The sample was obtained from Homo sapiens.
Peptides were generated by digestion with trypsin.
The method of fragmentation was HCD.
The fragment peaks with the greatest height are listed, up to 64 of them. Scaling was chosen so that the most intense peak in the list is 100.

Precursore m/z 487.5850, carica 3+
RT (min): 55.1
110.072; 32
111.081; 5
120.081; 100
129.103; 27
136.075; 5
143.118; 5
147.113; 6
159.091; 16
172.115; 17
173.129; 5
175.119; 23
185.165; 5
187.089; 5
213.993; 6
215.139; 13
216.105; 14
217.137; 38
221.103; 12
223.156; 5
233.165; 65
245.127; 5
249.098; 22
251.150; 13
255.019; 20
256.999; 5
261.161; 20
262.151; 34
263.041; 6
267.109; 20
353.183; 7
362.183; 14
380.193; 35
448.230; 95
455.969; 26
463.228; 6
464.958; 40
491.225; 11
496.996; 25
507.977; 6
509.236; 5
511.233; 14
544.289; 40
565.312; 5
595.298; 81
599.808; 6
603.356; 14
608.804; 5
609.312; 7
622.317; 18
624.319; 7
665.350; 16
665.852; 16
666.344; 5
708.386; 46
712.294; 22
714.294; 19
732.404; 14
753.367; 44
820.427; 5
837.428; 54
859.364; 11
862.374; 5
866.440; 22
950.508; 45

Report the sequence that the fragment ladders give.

The neutral mass of the precursor (m/z 487.5850, 3+) is 1459.733 Da.

The y ions, taken from the C-terminus, build up from water plus a proton (19.018):
y1 175.119: +156.101 = R
y2 262.151: +87.032 = S
y3 448.230: +186.079 = W
y4 595.298: +147.068 = F
y5 708.386: +113.088 = L/I
y6 837.428: +129.042 = E
y7 950.508: +113.080 = L/I
Remainder from the last y ion to MH+: 510.23 = residues not identified by this step

b series read N-terminus first; origin at a proton (1.007):
b2 245.127: +244.120 = a mass that would fit F + P, or L/I + M
b4 511.233: +266.106 = a mass that would fit E + H
b5 624.319: +113.086 = L/I
b6 753.367: +129.048 = E
b7 866.440: +113.073 = L/I

Sequence with mass gaps: (244.120 Da)(266.106 Da)LELFWSR. Each L may be isoleucine.

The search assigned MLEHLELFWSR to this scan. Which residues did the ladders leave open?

ML accounts for the 244.120 gap (calc. 244.125).
EH accounts for the 266.106 gap (calc. 266.102).
Whole peptide: calculated 1459.728 Da, measured 1459.733.

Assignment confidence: almost certain
Fragment ions: imm(H) at 110.072, imm(F) at 120.081, imm(W) at 159.091, y1+ at 175.119, y3-NH3++ at 216.105, a2+ at 217.137, HL-CO internal at 223.156, LF-CO internal at 233.165, b2+ at 245.127, EH-H2O internal at 249.098, HL internal at 251.150, LF internal at 261.161, y2+ at 262.151, EH internal at 267.109, LEH-H2O internal at 362.183, LEH internal at 380.193, y3+ at 448.230, EHLE internal at 509.236, b4+ at 511.233, y8++ at 544.289, y4+ at 595.298, y9-H2O++ at 599.808, y9++ at 608.804, b5+ at 624.319, y10++ at 665.350, y10++ isotope at 665.852, y5+ at 708.386, b6+ at 753.367, y6+ at 837.428, b7+ at 866.440, y7+ at 950.508